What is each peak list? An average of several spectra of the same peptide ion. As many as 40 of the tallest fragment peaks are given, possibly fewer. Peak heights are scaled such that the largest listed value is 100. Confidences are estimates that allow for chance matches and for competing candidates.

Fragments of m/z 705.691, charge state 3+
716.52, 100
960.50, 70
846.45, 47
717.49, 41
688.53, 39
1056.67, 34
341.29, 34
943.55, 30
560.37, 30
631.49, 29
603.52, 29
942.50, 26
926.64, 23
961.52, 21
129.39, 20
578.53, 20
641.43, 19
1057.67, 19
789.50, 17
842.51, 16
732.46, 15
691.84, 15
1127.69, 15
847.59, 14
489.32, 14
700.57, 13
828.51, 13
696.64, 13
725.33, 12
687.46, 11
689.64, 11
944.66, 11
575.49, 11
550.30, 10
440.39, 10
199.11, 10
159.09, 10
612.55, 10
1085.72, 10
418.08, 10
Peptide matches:
1) VRSPYLPENVNGGTAAANER - 99%
PTMs: none
Calculated mass: 2114.0505 Da
Explained intensity: 71%
Fragment ions: 716.52 b6; 960.50 y10; 846.45 y9; 717.49 b6 13C; 688.53 a6; 1056.67 b9; 943.55 y10-NH3; 560.37 y5; 631.49 y6; 603.52 b5; 942.50 b8 or y10-H2O; 961.52 y10 13C; 578.53 b10(2+) or y12-H2O(2+); 1057.67 b9 13C; 789.50 y8; 732.46 y7; 847.59 y9 13C; 489.32 y4; 700.57 y14(2+); 828.51 y9-H2O; 944.66 y10-NH3 13C; 440.39 b4

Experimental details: The sample was prepared from Zea mays. Fragmentation type: HCD. Expect fragment mass errors of up to 0.5 m/z.